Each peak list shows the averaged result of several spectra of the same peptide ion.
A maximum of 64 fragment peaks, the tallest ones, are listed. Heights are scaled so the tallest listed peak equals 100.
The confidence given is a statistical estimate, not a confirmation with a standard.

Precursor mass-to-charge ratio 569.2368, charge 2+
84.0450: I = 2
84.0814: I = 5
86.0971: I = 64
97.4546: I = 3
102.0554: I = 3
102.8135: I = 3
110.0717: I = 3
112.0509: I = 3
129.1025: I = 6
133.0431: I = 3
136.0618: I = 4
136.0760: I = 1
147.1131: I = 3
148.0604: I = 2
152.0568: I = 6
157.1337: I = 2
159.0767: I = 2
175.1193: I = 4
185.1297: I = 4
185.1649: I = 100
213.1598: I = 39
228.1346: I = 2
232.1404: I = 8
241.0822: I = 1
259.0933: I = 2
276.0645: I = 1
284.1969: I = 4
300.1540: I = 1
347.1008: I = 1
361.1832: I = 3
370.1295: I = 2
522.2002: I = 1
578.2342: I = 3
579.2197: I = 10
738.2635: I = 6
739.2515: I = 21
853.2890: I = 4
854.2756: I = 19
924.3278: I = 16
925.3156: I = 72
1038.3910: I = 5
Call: VIADC(cam)GC(cm)EGR, probability 0.99
Modified residues: carbamidomethylation on C5 and carboxymethylation on C7; Chemical formula: C43H72N14O18S2; Explained intensity: 83%; From protein: D-tagatose-1,6-bisphosphate aldolase subunit GatY (gatY, P0C8J6); Species: Escherichia coli; Order not shown by the fragments: none
Marked peaks:
84.0450: I = 2 <imm. E-H2O>
84.0814: I = 5 <?>
86.0971: I = 64 <imm. L/I>
97.4546: I = 3 <?>
102.0554: I = 3 <imm. E>
102.8135: I = 3 <?>
110.0717: I = 3 <?>
112.0509: I = 3 <?>
129.1025: I = 6 <?>
133.0431: I = 3 <imm. C(cam)>
136.0618: I = 4 <?>
136.0760: I = 1 <?>
147.1131: I = 3 <?>
148.0604: I = 2 <?>
152.0568: I = 6 <?>
157.1337: I = 2 <internal IA-CO>
159.0767: I = 2 <?>
175.1193: I = 4 <y1+>
185.1297: I = 4 <internal IA>
185.1649: I = 100 <a2+>
213.1598: I = 39 <b2+>
228.1346: I = 2 <?>
232.1404: I = 8 <y2+>
241.0822: I = 1 <?>
259.0933: I = 2 <?>
276.0645: I = 1 <internal DC(cam)>
284.1969: I = 4 <b3+>
300.1540: I = 1 <internal IAD>
347.1008: I = 1 <internal ADC(cam)>
361.1832: I = 3 <y3+>
370.1295: I = 2 <y6++>
522.2002: I = 1 <y4+>
578.2342: I = 3 <?>
579.2197: I = 10 <y5+>
738.2635: I = 6 <?>
739.2515: I = 21 <y6+>
853.2890: I = 4 <?>
854.2756: I = 19 <y7+>
924.3278: I = 16 <?>
925.3156: I = 72 <y8+>
1038.3910: I = 5 <y9+>

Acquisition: Material from Escherichia coli was analysed. Fragmentation was done with HCD.